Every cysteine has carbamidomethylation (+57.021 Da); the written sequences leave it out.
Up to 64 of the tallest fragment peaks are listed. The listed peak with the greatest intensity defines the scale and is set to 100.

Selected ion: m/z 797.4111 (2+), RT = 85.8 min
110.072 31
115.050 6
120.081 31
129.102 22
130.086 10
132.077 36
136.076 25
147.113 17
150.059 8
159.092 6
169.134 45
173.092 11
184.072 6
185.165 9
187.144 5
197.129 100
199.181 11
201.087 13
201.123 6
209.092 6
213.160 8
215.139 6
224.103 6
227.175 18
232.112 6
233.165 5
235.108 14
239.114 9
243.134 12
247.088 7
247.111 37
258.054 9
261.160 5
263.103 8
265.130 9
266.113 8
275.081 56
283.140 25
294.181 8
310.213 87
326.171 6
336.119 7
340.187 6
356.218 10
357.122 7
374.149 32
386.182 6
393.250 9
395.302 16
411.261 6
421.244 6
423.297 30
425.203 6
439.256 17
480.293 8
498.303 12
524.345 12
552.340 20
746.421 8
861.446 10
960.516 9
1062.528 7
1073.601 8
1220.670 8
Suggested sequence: NCVFLVDTFHTLK, probability 0.99
Mods: only the fixed ones
Elemental formula: C73H112N18O20S
Monoisotopic mass: 1592.8021 Da
Mass error: +3.5 ppm
Bond coverage: 8 of 12
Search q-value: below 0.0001
Order not fixed by the main ion series: N1-C2, T8-F9, H10-L12
Fragment annotation: immonium H at 110.072, immonium F at 120.081, y1-18 at 129.102, y1-17 at 130.086, y1 at 147.113, a2 at 247.088, b2-17 at 258.054, b2 at 275.081, b3-17 at 357.122, b3 at 374.149, int. TFH at 386.182, y4-18 at 480.293, y4 at 498.303, y6 at 746.421, y7 at 861.446, y8 at 960.516, y9 at 1073.601, y10 at 1220.670

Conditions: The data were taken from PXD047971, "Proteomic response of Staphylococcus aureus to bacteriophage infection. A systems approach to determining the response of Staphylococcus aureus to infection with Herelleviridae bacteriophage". Sample organism: Staphylococcus aureus. Experimental condition: strain: SA191REV (sequence type 239); material: cells; medium: LB. Proteins were digested with trypsin. For these measurements the instrument was Q Exactive HF.